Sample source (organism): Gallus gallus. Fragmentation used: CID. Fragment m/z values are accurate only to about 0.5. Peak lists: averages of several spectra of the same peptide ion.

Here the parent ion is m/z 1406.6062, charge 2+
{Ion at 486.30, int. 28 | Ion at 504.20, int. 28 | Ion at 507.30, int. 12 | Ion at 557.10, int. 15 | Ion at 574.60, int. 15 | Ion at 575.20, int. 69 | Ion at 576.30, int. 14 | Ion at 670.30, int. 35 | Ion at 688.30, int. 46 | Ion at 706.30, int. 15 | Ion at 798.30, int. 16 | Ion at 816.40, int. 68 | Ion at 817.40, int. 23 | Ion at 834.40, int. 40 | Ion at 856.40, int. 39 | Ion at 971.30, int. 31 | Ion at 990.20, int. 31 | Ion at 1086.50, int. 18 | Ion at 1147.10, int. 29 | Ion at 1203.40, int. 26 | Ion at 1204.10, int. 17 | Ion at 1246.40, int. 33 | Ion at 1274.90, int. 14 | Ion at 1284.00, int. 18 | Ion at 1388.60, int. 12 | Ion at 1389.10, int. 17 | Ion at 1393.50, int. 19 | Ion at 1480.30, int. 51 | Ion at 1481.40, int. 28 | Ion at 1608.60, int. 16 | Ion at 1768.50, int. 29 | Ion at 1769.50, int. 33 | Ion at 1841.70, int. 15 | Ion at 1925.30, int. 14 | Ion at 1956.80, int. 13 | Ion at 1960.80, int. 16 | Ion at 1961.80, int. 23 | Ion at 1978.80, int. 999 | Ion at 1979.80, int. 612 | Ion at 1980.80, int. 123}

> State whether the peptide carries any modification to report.
Yes. The peptide carries the following: carbamidomethylation on C11, carbamidomethylation on C15 and carbamidomethylation on C22.

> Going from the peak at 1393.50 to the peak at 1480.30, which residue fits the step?
They sit 86.80 apart, and that matches serine (S) (residue mass 87.03).

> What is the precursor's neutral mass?
Result 2811.198 Da; calc: (m/z − 1.00728) × 2.

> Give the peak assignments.
mz,ion
670.30,y5
856.40,y6 +W
971.30,y7 +D
1246.40,y9 +C[Carbamidomethyl]D
1393.50,y10 +F
1480.30,y11 +S
1768.50,y13 +C[Carbamidomethyl]Q
1978.80,y15 +PL
990.20,y15 2+
1147.10,y18 2+ +QSV
1203.40,y19 2+ +I
834.40,b8
1841.70,b16
1956.80,b17 +D
1961.80,y15-NH3
816.40,b8-H2O
1481.40,y11 iso1
1769.50,y13 iso1
1979.80,y15 iso1

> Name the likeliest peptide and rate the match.
YTAAIQSVPLC[Carbamidomethyl]QSFC[Carbamidomethyl]DDWYEAC[Carbamidomethyl]K [0.99]

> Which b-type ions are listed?
b8, b16 and b17.